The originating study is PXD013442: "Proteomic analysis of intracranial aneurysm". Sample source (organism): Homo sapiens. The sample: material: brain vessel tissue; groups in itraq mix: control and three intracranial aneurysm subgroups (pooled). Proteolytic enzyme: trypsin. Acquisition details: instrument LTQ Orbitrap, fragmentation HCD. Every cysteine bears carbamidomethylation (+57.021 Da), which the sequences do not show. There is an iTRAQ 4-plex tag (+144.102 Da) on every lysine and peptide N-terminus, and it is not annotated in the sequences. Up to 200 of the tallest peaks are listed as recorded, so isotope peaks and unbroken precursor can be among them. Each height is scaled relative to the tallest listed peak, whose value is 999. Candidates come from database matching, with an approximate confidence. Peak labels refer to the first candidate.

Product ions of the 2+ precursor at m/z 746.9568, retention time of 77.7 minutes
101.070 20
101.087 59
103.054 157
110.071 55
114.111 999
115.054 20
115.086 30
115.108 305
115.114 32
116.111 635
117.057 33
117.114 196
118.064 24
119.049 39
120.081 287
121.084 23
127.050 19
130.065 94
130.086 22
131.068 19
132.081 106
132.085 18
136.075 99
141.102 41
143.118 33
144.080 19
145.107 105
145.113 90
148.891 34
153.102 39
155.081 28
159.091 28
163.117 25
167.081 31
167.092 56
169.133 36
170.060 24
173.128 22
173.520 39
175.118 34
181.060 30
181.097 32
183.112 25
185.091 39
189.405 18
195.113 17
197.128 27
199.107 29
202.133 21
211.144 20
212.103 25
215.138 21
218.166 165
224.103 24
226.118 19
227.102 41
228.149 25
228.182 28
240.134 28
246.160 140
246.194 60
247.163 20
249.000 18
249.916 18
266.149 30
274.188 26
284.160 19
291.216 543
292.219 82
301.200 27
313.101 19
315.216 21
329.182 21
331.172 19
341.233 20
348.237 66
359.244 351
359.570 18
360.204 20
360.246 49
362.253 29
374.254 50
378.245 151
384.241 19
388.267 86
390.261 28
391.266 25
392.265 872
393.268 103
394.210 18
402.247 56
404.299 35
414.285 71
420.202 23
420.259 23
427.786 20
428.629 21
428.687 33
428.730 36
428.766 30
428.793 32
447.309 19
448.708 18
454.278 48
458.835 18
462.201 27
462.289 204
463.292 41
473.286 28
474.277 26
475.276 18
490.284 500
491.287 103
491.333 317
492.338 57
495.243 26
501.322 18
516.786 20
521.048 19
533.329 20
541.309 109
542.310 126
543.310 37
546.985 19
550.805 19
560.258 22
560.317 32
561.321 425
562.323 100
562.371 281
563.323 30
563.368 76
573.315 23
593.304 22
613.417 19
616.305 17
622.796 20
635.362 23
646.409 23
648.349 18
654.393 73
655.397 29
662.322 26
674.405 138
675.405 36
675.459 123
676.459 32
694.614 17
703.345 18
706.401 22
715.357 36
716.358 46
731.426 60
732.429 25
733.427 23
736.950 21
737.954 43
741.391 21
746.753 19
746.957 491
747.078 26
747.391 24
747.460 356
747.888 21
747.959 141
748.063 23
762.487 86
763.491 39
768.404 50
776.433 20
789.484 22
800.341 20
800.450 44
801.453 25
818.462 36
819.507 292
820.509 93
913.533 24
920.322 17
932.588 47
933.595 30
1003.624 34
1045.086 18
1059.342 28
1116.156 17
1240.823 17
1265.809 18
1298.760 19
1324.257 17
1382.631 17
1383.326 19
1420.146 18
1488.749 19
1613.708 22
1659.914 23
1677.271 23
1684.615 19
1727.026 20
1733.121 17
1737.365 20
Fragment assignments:
291.216 → y1+ +K
392.265 → y2+ +T
491.333 → y3+ +V
562.371 → y4+ +A
675.459 → y5+ +L
762.487 → y6+ +S
819.507 → y7+ +G
932.588 → y8+ +L
1003.624 → y9+ +A
246.160 → b1+ +T
359.244 → b2+ +L
490.284 → b3+ +M
561.321 → b4+ +A
674.405 → b5+ +L
731.426 → b6+ +G
818.462 → b7+ +S
274.188 → y1-NH3+
374.254 → y2-H2O+
341.233 → b2-H2O+
800.450 → b7-H2O+
913.533 → b8-H2O+
218.166 → a1+
462.289 → a3+
533.329 → a4+
646.409 → a5+
737.954 → precursor-H2O++
746.957 → precursor++
329.182 → internal ALGS
114.111 → reporter ion
115.108 → reporter ion
115.114 → reporter ion
116.111 → reporter ion
117.114 → reporter ion
247.163 → b1+ isotope
292.219 → y1+ isotope
360.246 → b2+ isotope
393.268 → y2+ isotope
463.292 → a3+ isotope
491.287 → b3+ isotope
492.338 → y3+ isotope
562.323 → b4+ isotope
563.323 → b4+ 2nd isotope
675.405 → b5+ isotope
676.459 → y5+ isotope
732.429 → b6+ isotope
733.427 → b6+ 2nd isotope
747.460 → precursor++ isotope
747.959 → precursor++ 2nd isotope
763.491 → y6+ isotope
801.453 → b7-H2O+ isotope
820.509 → y7+ isotope
933.595 → y8+ isotope
Match: TLMALGSLAVTK
Est. probability: 99%
Other possibilities: none close
PTMs: only the fixed ones
Formula: C61[13C]6H121N15[15N]2O18S
Theoretical neutral mass: 1491.8938 Da
Bond coverage: 11 of 11
From protein: Transgelin (TAGLN, Q01995)
Residues: 129-140
Order not fixed by the main ion series: none